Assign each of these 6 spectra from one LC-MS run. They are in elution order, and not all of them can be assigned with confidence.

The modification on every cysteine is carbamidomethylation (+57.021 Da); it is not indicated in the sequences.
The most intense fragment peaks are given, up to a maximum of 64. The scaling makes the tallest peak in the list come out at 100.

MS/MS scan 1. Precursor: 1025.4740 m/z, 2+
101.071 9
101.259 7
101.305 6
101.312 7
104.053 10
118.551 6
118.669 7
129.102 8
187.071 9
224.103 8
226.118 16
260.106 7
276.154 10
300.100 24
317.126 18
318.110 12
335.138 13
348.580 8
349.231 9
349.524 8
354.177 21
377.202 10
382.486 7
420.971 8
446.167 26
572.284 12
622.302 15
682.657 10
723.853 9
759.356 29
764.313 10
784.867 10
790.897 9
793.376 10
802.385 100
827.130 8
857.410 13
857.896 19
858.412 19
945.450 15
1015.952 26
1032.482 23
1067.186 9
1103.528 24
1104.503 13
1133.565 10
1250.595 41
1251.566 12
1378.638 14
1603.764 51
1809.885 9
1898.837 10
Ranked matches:
* EGMQPQQFASSVHSSATEK via the M+1 peak, 99%
Bond coverage: 12 of 18
Residues whose order the peaks leave open: E1-G2, P5-Q6, S11-V12, S14-A16, E18-K19
Identified fragments:
101.071 9 imm Q
101.259 7 n/a
101.305 6 n/a
101.312 7 n/a
104.053 10 imm M
118.551 6 n/a
118.669 7 n/a
129.102 8 y1-H2O
187.071 9 b2
224.103 8 n/a
226.118 16 internal QP
260.106 7 internal MQ
276.154 10 y2
300.100 24 b3-H2O
317.126 18 internal GMQ
318.110 12 b3
335.138 13 n/a
348.580 8 n/a
349.231 9 n/a
349.524 8 n/a
354.177 21 internal QPQ
377.202 10 y3
382.486 7 n/a
420.971 8 n/a
446.167 26 b4
572.284 12 internal PQQFA
622.302 15 y6
682.657 10 n/a
723.853 9 n/a
759.356 29 y7
764.313 10 n/a
784.867 10 n/a
790.897 9 n/a
793.376 10 y15-H2O(2+)
802.385 100 y15(2+)
827.130 8 n/a
857.410 13 y16-H2O(2+)
857.896 19 y16-NH3(2+)
858.412 19 n/a
945.450 15 y9
1015.952 26 prec-H2O(2+)
1032.482 23 y10
1067.186 9 n/a
1103.528 24 y11
1104.503 13 n/a
1133.565 10 n/a
1250.595 41 y12
1251.566 12 n/a
1378.638 14 y13
1603.764 51 y15
1809.885 9 n/a
1898.837 10 n/a

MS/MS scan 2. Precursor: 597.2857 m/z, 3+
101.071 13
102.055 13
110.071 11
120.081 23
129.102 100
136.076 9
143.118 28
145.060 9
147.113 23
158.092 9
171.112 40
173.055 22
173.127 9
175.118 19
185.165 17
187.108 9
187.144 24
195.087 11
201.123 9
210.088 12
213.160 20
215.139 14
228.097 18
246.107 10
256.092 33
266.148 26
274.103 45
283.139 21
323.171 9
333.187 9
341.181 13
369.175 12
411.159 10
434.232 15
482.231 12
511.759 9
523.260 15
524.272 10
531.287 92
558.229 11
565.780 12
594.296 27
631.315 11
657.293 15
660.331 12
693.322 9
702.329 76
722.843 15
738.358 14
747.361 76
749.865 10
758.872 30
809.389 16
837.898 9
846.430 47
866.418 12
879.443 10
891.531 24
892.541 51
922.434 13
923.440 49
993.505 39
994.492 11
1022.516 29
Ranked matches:
* N[+0.9840]GTLSEGHFVSEPTTGR, 90%
Bond coverage: 14 of 16
Residues whose order the peaks leave open: S5-E6, T15-G16
Identified fragments:
101.071 13 n/a
102.055 13 imm E
110.071 11 imm H
120.081 23 imm F
129.102 100 n/a
136.076 9 n/a
143.118 28 n/a
145.060 9 a2
147.113 23 n/a
158.092 9 y1-NH3
171.112 40 n/a
173.055 22 b2
173.127 9 internal LS-CO
175.118 19 y1
185.165 17 n/a
187.108 9 internal VS
187.144 24 internal TL-CO
195.087 11 internal GH
201.123 9 internal LS
210.088 12 n/a
213.160 20 n/a
215.139 14 internal TL
228.097 18 n/a
246.107 10 a3
256.092 33 b3-H2O
266.148 26 y5(2+)
274.103 45 b3
283.139 21 n/a
323.171 9 n/a
333.187 9 y3
341.181 13 n/a
369.175 12 b4-H2O
411.159 10 internal SEGH
434.232 15 y4
482.231 12 n/a
511.759 9 n/a
523.260 15 n/a
524.272 10 n/a
531.287 92 y5
558.229 11 n/a
565.780 12 y10(2+)
594.296 27 y11(2+)
631.315 11 n/a
657.293 15 n/a
660.331 12 y6
693.322 9 y13-H2O(2+)
702.329 76 y13(2+)
722.843 15 n/a
738.358 14 n/a
747.361 76 y7
749.865 10 y14-H2O(2+)
758.872 30 y14(2+)
809.389 16 y15(2+)
837.898 9 y16(2+)
846.430 47 y8
866.418 12 n/a
879.443 10 n/a
891.531 24 n/a
892.541 51 n/a
922.434 13 n/a
923.440 49 n/a
993.505 39 y9
994.492 11 n/a
1022.516 29 n/a

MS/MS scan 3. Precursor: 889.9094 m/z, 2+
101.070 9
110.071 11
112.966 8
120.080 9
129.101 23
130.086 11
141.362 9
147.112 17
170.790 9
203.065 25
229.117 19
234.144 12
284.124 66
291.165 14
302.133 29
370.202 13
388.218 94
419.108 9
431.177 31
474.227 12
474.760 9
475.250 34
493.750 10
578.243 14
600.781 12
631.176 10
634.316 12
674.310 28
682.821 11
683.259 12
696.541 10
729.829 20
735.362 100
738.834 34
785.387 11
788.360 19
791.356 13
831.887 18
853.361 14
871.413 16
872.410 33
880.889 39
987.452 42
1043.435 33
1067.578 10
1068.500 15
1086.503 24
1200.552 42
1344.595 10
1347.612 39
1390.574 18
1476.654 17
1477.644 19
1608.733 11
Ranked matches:
* DSVEFNVDHPYSPGSK via the M+1 peak, 99%
Bond coverage: 14 of 15
Residues whose order the peaks leave open: P10-Y11
Identified fragments:
101.070 9 n/a
110.071 11 imm H
112.966 8 n/a
120.080 9 imm F
129.101 23 y1-H2O
130.086 11 y1-NH3
141.362 9 n/a
147.112 17 y1
170.790 9 n/a
203.065 25 b2
229.117 19 internal VE
234.144 12 y2
284.124 66 b3-H2O
291.165 14 y3
302.133 29 b3
370.202 13 y4-H2O
388.218 94 y4
419.108 9 n/a
431.177 31 b4
474.227 12 n/a
474.760 9 n/a
475.250 34 y5
493.750 10 n/a
578.243 14 b5
600.781 12 y11(2+)
631.176 10 n/a
634.316 12 n/a
674.310 28 y12(2+)
682.821 11 n/a
683.259 12 n/a
696.541 10 n/a
729.829 20 y13-H2O(2+)
735.362 100 y7
738.834 34 y13(2+)
785.387 11 n/a
788.360 19 y14(2+)
791.356 13 b7
831.887 18 y15(2+)
853.361 14 n/a
871.413 16 n/a
872.410 33 y8
880.889 39 prec-NH3(2+)
987.452 42 y9
1043.435 33 b9
1067.578 10 n/a
1068.500 15 y10-H2O
1086.503 24 y10
1200.552 42 y11
1344.595 10 n/a
1347.612 39 y12
1390.574 18 b12
1476.654 17 y13
1477.644 19 n/a
1608.733 11 n/a

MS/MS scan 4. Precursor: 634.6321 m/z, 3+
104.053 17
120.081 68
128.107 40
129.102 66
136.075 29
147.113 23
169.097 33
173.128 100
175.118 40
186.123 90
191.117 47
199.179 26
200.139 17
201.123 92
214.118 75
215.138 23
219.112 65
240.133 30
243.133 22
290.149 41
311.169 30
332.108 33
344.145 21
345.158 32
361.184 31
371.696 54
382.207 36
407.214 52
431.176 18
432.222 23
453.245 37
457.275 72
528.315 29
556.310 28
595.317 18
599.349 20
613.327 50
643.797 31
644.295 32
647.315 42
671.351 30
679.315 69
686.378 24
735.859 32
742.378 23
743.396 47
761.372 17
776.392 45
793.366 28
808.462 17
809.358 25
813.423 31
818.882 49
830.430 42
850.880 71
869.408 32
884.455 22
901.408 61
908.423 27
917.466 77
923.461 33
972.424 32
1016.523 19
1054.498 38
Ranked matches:
* VTDDLAADKYEQM[+15.9949]VMR via the M+1 peak, 75%
* VTDDLAADKYEQMVM[+15.9949]R via the M+1 peak, 25%
Identified fragments under the best match:
104.053 17 imm M
120.081 68 n/a
128.107 40 n/a
129.102 66 n/a
136.075 29 imm Y
147.113 23 n/a
169.097 33 n/a
173.128 100 a2
175.118 40 y1
186.123 90 n/a
191.117 47 n/a
199.179 26 n/a
200.139 17 n/a
201.123 92 b2
214.118 75 n/a
215.138 23 n/a
219.112 65 n/a
240.133 30 n/a
243.133 22 n/a
290.149 41 n/a
311.169 30 n/a
332.108 33 internal TDD
344.145 21 internal DDL
345.158 32 n/a
361.184 31 n/a
371.696 54 n/a
382.207 36 n/a
407.214 52 n/a
431.176 18 b4
432.222 23 n/a
453.245 37 n/a
457.275 72 n/a
528.315 29 n/a
556.310 28 n/a
595.317 18 n/a
599.349 20 n/a
613.327 50 n/a
643.797 31 y10(2+)
644.295 32 y10(2+) M+1
647.315 42 y11-CH4SO(2+)
671.351 30 n/a
679.315 69 y11(2+)
686.378 24 n/a
735.859 32 y12(2+)
742.378 23 n/a
743.396 47 n/a
761.372 17 y13-CH4SO(2+)
776.392 45 n/a
793.366 28 y13(2+)
808.462 17 n/a
809.358 25 y6
813.423 31 n/a
818.882 49 y14-CH4SO(2+)
830.430 42 n/a
850.880 71 y14(2+)
869.408 32 y15-CH4SO(2+)
884.455 22 n/a
901.408 61 y15(2+)
908.423 27 y7-CH4SO
917.466 77 n/a
923.461 33 n/a
972.424 32 y7
1016.523 19 n/a
1054.498 38 n/a

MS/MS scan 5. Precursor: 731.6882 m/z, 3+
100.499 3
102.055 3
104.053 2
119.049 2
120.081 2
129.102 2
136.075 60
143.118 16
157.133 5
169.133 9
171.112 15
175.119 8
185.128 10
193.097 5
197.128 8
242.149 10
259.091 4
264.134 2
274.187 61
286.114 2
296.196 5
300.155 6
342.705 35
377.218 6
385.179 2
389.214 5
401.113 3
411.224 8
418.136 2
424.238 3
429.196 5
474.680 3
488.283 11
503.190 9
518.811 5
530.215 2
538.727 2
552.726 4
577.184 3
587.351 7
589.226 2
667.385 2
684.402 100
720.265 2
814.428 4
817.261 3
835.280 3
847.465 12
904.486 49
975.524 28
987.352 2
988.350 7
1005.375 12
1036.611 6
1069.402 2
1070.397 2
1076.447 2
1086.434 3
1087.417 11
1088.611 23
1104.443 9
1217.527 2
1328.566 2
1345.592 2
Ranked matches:
* GLEECMNNGVLAGYPVVDVR via the M+1 peak, 99%
Bond coverage: 16 of 19
Residues whose order the peaks leave open: G1-L2, N7-G9
Identified fragments:
100.499 3 n/a
102.055 3 imm E
104.053 2 imm M
119.049 2 n/a
120.081 2 n/a
129.102 2 n/a
136.075 60 imm Y
143.118 16 a2
157.133 5 internal LA-CO
169.133 9 internal PV-CO
171.112 15 b2
175.119 8 y1
185.128 10 internal LA
193.097 5 n/a
197.128 8 internal PV
242.149 10 internal LAG
259.091 4 internal EE
264.134 2 n/a
274.187 61 y2
286.114 2 internal NNG
296.196 5 internal PVV
300.155 6 b3
342.705 35 y6(2+)
377.218 6 n/a
385.179 2 n/a
389.214 5 y3
401.113 3 n/a
411.224 8 internal PVVD
418.136 2 n/a
424.238 3 y7(2+)
429.196 5 b4
474.680 3 n/a
488.283 11 y4
503.190 9 n/a
518.811 5 n/a
530.215 2 n/a
538.727 2 n/a
552.726 4 n/a
577.184 3 n/a
587.351 7 y5
589.226 2 b5
667.385 2 n/a
684.402 100 y6
720.265 2 b6
814.428 4 n/a
817.261 3 n/a
835.280 3 n/a
847.465 12 y7
904.486 49 y8
975.524 28 y9
987.352 2 n/a
988.350 7 b9-NH3
1005.375 12 b9
1036.611 6 n/a
1069.402 2 n/a
1070.397 2 n/a
1076.447 2 a10
1086.434 3 b10-H2O
1087.417 11 b10-NH3
1088.611 23 y10
1104.443 9 b10
1217.527 2 b11
1328.566 2 b13-NH3
1345.592 2 b13

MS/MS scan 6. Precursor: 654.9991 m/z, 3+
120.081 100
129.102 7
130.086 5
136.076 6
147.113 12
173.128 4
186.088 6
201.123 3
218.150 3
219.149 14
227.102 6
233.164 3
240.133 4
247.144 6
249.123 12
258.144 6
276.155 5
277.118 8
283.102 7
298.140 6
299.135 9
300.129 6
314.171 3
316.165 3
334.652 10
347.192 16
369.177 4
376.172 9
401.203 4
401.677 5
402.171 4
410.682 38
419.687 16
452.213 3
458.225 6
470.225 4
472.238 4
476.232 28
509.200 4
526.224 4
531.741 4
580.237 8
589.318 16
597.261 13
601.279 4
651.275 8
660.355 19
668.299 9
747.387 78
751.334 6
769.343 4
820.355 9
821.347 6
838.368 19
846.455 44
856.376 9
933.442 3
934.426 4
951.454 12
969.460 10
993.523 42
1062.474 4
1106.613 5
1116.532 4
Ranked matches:
* QGNPEAATSLFVSAIEAEK via the M+1 peak, 99%
Bond coverage: 16 of 18
Residues whose order the peaks leave open: Q1-G2, P4-E5
Identified fragments:
120.081 100 imm F
129.102 7 y1-H2O
130.086 5 y1-NH3
136.076 6 n/a
147.113 12 y1
173.128 4 internal SL-CO
186.088 6 b2
201.123 3 internal SL
218.150 3 n/a
219.149 14 internal FV-CO
227.102 6 internal PE
233.164 3 n/a
240.133 4 n/a
247.144 6 internal FV
249.123 12 n/a
258.144 6 y2-H2O
276.155 5 y2
277.118 8 n/a
283.102 7 b3-NH3
298.140 6 internal PEA
299.135 9 n/a
300.129 6 b3
314.171 3 internal AIE
316.165 3 n/a
334.652 10 n/a
347.192 16 y3
369.177 4 internal PEAA
376.172 9 n/a
401.203 4 internal SAIE
401.677 5 n/a
402.171 4 n/a
410.682 38 n/a
419.687 16 n/a
452.213 3 n/a
458.225 6 y4-H2O
470.225 4 internal PEAAT
472.238 4 n/a
476.232 28 y4
509.200 4 b5-NH3
526.224 4 b5
531.741 4 n/a
580.237 8 b6-NH3
589.318 16 y5
597.261 13 b6
601.279 4 n/a
651.275 8 b7-NH3
660.355 19 y6
668.299 9 b7
747.387 78 y7
751.334 6 b8-H2O
769.343 4 b8
820.355 9 n/a
821.347 6 n/a
838.368 19 b9-H2O
846.455 44 y8
856.376 9 b9
933.442 3 n/a
934.426 4 n/a
951.454 12 b10-H2O
969.460 10 b10
993.523 42 y9
1062.474 4 n/a
1106.613 5 y10
1116.532 4 b11

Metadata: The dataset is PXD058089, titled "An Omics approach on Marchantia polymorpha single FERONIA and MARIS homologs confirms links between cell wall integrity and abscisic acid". Organism: Marchantia polymorpha. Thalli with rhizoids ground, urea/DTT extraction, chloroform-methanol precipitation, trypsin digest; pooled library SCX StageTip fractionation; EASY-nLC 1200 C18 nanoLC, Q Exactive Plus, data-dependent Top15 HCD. Recorded for this sample: run type: fraction series; material: thallus with rhizoids; pooled conditions: Tak-1, Tak-2, Mpfer-1, Mpmri-1; extract: strong cation exchange fractionation; fraction: SCX fraction 6. Proteins were cut into peptides with trypsin. These are HCD spectra acquired on Q Exactive Plus.